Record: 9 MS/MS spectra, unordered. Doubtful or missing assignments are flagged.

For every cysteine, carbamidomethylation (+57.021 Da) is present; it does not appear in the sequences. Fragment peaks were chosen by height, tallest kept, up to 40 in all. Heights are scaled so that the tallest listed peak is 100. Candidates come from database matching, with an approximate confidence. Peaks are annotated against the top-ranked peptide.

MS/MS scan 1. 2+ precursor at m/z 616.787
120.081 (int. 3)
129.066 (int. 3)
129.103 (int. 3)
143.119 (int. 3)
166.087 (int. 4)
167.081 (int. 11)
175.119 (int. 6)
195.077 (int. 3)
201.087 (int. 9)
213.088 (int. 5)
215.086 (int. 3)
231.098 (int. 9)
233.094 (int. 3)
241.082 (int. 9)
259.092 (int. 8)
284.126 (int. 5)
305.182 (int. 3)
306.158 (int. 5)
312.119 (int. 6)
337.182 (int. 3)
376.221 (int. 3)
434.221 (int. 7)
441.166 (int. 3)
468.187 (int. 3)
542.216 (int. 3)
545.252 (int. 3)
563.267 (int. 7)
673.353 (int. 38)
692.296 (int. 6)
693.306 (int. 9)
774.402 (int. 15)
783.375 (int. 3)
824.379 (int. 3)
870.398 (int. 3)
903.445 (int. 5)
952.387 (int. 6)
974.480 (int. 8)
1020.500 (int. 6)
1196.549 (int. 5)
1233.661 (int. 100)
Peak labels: y3 at 305.182, y4 at 376.221, y7 at 673.353, y7²⁺ at 337.182, y8 at 774.402, y9 at 903.445, y10 at 974.480, b2 at 259.092, y1-H2O at 129.103, b2-H2O at 241.082, b3-H2O at 312.119, b4-H2O at 441.166, b5-H2O at 542.216, a2 at 231.098
Sequence: EEAETPAEATGK
Posterior probability: 99%
Alternatives: none in contention
Molecular formula: C50H81N13O23; Backbone bonds with an ion: 6 of 11; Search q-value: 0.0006; Measured neutral mass: 1231.559 Da

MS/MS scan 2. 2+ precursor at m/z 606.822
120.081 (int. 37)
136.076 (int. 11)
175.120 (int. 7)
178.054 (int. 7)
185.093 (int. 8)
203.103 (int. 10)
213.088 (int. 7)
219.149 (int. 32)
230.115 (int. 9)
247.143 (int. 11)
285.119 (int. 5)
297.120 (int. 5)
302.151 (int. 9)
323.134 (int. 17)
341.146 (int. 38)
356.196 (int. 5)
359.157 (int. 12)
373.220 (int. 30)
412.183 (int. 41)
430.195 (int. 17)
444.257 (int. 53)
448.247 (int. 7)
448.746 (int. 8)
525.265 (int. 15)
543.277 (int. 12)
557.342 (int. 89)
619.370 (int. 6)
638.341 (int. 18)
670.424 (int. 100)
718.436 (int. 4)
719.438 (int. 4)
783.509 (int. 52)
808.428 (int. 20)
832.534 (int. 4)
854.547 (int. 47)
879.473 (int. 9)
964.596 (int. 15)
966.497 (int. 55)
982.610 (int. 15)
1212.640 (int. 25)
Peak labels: y1 at 175.120, y7 at 808.428, y8 at 879.473, y9 at 966.497, b2 at 247.143, a2 at 219.149, p at 1212.640, imm. F at 120.081
Sequence: FVSAGIQTSFR
Posterior probability: 75%
Alternatives: none in contention
Measured neutral mass: 1211.629 Da

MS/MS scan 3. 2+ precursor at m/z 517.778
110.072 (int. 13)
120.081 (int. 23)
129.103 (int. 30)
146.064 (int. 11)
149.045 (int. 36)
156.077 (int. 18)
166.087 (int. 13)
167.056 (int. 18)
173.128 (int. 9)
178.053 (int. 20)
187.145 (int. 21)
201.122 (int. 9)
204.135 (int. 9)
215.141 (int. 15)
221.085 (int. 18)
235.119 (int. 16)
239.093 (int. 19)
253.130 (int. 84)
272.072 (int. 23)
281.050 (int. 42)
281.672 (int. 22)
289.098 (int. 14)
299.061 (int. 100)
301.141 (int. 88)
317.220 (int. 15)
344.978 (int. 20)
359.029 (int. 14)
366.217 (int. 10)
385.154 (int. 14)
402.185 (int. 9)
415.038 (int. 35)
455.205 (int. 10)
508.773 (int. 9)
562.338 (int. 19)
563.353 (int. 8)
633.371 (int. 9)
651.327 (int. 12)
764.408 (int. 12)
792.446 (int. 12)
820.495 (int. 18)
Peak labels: y1 at 156.077, y2 at 253.130, y3 at 366.217, y5 at 562.338, y5²⁺ at 281.672, y6 at 633.371, b2 at 289.098, b3 at 402.185, y2-H2O at 235.119, b2-NH3 at 272.072, b3-NH3 at 385.154, b4-H2O at 455.205, b6-H2O at 651.327, b7-H2O at 764.408, p-H2O²⁺ at 508.773, imm. H at 110.072
Sequence: QCIAPVLPH
Posterior probability: 99%
Alternatives: none in contention
Molecular formula: C46H75N13O12S; Backbone bonds with an ion: 6 of 8; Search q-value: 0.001; Measured neutral mass: 1033.541 Da

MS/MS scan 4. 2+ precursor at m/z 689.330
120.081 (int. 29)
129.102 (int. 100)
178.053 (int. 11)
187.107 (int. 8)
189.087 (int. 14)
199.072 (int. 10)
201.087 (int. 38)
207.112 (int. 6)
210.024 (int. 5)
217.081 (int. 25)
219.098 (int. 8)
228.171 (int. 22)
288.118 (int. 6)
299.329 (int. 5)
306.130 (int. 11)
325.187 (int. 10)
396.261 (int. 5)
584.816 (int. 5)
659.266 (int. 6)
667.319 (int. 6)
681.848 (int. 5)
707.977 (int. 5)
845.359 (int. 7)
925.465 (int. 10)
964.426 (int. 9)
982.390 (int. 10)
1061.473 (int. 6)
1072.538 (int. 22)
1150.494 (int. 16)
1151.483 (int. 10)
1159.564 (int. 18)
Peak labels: y2 at 219.098, y3 at 306.130, y11 at 1150.494, b2 at 228.171, b4 at 396.261, b9 at 925.465, b10 at 1072.538, b11 at 1159.564, y2-H2O at 201.087, y3-H2O at 288.118, internal TS at 189.087, internal SE-H2O at 199.072, internal SE at 217.081, imm. F at 120.081
Sequence: VKPAPDETSFSEA
Posterior probability: 90%
Alternatives: none in contention
Molecular formula: C60H92N14O23; Backbone bonds with an ion: 5 of 12; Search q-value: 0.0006; Measured neutral mass: 1376.645 Da

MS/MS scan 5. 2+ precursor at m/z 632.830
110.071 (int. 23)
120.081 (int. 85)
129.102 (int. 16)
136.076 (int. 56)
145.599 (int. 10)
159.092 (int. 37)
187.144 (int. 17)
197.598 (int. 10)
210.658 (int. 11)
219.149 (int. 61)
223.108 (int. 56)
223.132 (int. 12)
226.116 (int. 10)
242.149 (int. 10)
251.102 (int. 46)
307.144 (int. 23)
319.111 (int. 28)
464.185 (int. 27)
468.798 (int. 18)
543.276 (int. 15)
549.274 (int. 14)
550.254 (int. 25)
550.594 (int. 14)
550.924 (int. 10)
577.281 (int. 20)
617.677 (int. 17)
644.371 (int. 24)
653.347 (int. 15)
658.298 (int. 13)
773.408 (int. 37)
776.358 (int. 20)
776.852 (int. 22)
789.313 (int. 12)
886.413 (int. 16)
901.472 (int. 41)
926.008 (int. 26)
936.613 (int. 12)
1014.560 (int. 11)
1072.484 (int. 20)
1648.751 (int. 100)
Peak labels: y5 at 644.371, y6 at 773.408, y7 at 901.472, y8 at 1014.560, b2 at 251.102, a2 at 223.108, imm. Y at 136.076
Sequence: SYLQEVEQLR
Posterior probability: 85%
Alternatives: none in contention
Molecular formula: C55H89N15O19; Backbone bonds with an ion: 4 of 9; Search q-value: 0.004; Measured neutral mass: 1263.645 Da

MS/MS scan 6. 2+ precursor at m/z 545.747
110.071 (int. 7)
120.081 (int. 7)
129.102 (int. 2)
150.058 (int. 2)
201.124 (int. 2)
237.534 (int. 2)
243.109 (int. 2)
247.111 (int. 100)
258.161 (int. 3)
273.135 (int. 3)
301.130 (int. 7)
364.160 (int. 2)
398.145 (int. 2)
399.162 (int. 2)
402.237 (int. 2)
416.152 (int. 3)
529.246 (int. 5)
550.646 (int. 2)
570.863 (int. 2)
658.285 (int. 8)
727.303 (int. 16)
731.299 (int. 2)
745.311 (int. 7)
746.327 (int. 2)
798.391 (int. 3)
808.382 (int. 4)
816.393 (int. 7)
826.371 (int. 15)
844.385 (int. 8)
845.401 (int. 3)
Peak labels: y1 at 150.058, y2 at 247.111, b2 at 301.130, b3 at 416.152, b4 at 529.246, b5 at 658.285, b6 at 745.311, b7 at 844.385, b3-H2O at 398.145, b6-H2O at 727.303, b6-H2O²⁺ at 364.160, b7-H2O at 826.371, a2 at 273.135, a7 at 816.393, imm. H at 110.071
Sequence: HYDLESVPM
Posterior probability: 99%
Alternatives: none in contention
Molecular formula: C48H71N11O16S; Backbone bonds with an ion: 7 of 8; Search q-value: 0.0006; Measured neutral mass: 1089.479 Da

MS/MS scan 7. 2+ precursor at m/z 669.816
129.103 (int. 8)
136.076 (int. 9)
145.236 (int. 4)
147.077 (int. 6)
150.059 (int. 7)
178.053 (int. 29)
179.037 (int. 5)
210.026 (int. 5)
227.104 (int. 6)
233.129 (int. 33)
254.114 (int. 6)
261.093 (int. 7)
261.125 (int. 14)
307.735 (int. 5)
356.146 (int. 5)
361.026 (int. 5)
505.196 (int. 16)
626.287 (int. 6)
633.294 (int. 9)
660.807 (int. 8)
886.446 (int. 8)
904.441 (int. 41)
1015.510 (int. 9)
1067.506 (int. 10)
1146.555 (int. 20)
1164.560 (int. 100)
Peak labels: y1 at 150.059, y4 at 505.196, y5 at 633.294, y8 at 904.441, y9 at 1067.506, y10 at 1164.560, y11²⁺ at 626.287, y2-H2O at 261.093, y8-H2O at 886.446, y10-H2O at 1146.555, b3-H2O at 254.114, a2 at 147.077, p-H2O²⁺ at 660.807, internal PE at 227.104, internal PY-CO at 233.129, internal PY at 261.125, internal PEE at 356.146, imm. Y at 136.076
Sequence: SSPYGTLKPEEM
Posterior probability: 99%
Alternatives: none in contention
Molecular formula: C58H91N13O21S; Backbone bonds with an ion: 7 of 11; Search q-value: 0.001; Measured neutral mass: 1337.617 Da

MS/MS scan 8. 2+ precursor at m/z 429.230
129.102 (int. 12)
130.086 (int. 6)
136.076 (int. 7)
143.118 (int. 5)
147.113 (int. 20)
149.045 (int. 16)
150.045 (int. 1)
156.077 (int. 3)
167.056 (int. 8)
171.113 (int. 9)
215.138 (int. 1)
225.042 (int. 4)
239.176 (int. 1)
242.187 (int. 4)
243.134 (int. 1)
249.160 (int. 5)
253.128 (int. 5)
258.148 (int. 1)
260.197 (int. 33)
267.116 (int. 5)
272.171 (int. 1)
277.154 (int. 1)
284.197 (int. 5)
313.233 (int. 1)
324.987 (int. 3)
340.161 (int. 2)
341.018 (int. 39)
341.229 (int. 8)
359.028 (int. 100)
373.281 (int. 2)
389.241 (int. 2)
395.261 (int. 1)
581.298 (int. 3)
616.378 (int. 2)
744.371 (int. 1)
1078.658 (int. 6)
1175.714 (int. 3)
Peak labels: y1 at 156.077, y2 at 253.128, y3 at 340.161, y5 at 581.298, y6 at 744.371, b2 at 277.154, a2 at 249.160, imm. Y at 136.076
Sequence: LYLQSPH
Posterior probability: 70%
Alternatives: none in contention
Measured neutral mass: 856.445 Da

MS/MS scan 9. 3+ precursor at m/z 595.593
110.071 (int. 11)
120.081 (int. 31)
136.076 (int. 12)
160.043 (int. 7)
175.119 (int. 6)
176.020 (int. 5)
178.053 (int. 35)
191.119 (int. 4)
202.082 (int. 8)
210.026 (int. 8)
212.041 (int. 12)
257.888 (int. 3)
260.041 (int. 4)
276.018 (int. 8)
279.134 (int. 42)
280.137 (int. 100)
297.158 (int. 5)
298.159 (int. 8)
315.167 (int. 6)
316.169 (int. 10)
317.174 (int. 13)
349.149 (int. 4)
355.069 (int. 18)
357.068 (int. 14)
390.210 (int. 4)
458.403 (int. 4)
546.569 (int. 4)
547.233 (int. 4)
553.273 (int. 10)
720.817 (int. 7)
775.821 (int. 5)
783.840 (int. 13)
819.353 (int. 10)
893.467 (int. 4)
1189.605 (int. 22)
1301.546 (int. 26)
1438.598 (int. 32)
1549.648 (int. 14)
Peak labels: y1 at 175.119, y3 at 390.210, y4 at 553.273, y10 at 1301.546, y11 at 1438.598, y12²⁺ at 783.840, y13²⁺ at 819.353, y13³⁺ at 546.569, y12-NH3 at 1549.648, a2 at 191.119, imm. H at 110.071, imm. F at 120.081, imm. Y at 136.076
Sequence: FAQHGTFEYEYSQR, carrying a sodium ion in place of a proton (+21.982 Da) at an undetermined site
Posterior probability: 90%
Alternatives: none in contention
Measured neutral mass: 1783.757 Da

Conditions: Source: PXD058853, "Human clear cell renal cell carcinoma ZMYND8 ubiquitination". The analysed material came from Homo sapiens. The study asks how the ubiquitin ligase adaptor SPOP modifies ZMYND8 in clear cell renal cell carcinoma and drives mTOR inhibitor resistance. For this dataset, tagged ZMYND8 was co-expressed with ubiquitin and SPOP in 293T cells and immunopurified (anti-HA or anti-Flag) to map ubiquitination sites. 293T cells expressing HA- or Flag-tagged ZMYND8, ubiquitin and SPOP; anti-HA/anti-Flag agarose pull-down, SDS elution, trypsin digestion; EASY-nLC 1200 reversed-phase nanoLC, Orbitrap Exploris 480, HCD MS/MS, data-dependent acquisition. Enzyme: trypsin. Fragment m/z values are singly charged equivalents where a charge could be assigned, and as recorded otherwise.